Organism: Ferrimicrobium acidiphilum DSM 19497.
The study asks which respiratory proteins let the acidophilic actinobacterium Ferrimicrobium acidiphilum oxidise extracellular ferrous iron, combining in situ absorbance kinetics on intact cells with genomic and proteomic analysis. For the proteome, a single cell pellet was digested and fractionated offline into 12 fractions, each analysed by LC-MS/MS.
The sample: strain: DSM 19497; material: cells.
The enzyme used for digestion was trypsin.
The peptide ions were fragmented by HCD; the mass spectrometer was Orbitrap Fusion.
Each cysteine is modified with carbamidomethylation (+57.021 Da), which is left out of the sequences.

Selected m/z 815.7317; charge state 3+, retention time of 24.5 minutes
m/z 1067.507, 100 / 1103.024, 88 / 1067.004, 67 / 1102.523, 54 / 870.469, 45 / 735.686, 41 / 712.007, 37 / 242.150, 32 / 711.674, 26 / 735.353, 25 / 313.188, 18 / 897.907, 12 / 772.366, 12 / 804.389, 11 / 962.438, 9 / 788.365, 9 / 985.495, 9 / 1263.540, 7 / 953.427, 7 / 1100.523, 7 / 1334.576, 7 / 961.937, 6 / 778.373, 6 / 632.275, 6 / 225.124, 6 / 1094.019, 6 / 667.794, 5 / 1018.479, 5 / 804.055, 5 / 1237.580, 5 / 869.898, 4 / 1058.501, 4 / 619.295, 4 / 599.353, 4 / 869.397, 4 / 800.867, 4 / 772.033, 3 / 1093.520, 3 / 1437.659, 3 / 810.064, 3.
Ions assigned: y5 at 599.353; y8 at 870.469; y9 at 985.495; y10 at 1100.523; y11 at 1237.580; y11++ at 619.295; y13 at 1437.659; y14++ at 800.867; y15++ at 869.397; y16++ at 897.907; y17++ at 961.937; y18++ at 1018.479; y19++ at 1067.004; y19+++ at 711.674; y20++ at 1102.523; y20+++ at 735.353; b2 at 242.150; b3 at 313.188; b14++ at 788.365; y17-NH3++ at 953.427; y19-NH3++ at 1058.501; y20-H2O++ at 1093.520; y20-NH3++ at 1094.019; b2-NH3 at 225.124; precursor-NH3+++ at 810.064; y19+++ iso1 at 712.007; y20+++ iso1 at 735.686; y15++ iso1 at 869.898; y17++ iso1 at 962.438; y19++ iso1 at 1067.507; y20++ iso1 at 1103.024
Suggested sequence: IQAPIQGHYAEHDDPSSPEVVR
Reliability: 0.99
Could also be: none found
PTMs: none
Explained intensity: 91%
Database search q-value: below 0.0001
Stretches of unproven order: I1-Q2, A10-E11, P15-S17, P18-R22